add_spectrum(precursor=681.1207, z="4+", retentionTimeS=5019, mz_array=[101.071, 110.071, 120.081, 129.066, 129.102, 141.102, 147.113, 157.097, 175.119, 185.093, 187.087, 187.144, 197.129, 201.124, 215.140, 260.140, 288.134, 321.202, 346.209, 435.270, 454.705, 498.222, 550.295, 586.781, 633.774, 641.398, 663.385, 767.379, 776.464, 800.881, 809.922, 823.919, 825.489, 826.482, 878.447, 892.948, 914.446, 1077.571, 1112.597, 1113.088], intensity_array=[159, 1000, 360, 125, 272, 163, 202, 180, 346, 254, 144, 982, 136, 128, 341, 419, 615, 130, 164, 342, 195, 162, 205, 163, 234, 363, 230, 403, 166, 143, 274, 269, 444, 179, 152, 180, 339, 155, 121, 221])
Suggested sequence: TWLPAGEALLQMIAIHLPSPVVAQK, carrying a potassium ion in place of a proton (+37.956 Da) at an undetermined site
Assignment confidence: 0.40
Not ruled out: n/a
Labelled peaks:
* 110.071 = imm H
* 288.134 = b2
* 825.489 = y8
* 260.140 = a2
* 641.398 = y6
* 435.270 = int IAIH
* 129.102 = y1-H2O
* 147.113 = y1
* 346.209 = y3
* 101.071 = imm Q
* 321.202 = y6++
* 1112.597 = y21++

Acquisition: Cleaved with trypsin. Instrument: Q Exactive Plus; fragmentation: HCD.